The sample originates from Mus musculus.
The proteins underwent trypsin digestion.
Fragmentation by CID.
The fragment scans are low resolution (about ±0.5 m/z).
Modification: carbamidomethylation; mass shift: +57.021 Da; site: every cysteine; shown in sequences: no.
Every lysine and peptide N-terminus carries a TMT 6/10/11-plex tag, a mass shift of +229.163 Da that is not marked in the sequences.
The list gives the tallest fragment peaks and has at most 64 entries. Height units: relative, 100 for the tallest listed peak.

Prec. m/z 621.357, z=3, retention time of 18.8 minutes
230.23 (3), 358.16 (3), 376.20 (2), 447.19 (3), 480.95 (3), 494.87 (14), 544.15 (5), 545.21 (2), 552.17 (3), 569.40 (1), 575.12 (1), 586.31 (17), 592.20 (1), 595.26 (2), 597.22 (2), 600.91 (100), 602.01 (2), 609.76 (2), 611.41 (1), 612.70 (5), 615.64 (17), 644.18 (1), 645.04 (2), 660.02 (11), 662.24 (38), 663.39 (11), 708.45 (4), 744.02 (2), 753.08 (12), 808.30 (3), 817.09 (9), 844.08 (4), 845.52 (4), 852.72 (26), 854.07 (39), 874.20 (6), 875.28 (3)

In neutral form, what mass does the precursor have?
A neutral mass of 1861.049 Da follows from (m/z − 1.00728) × 3.

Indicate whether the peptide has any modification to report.
No, none to report.

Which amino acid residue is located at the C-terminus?
K (lysine).

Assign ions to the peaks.
376.20 [y1], 447.19 [y2], 494.87 [b5^2], 544.15 [b3], 545.21 [b3 isotope], 600.91 [b7^2], 660.02 [y8^2], 662.24 [y4], 663.39 [y4 isotope], 708.45 [b9^2], 753.08 [y10^2]

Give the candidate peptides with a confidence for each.
* QGESKPDSQAK 99%

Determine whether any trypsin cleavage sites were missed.
The peptide contains none.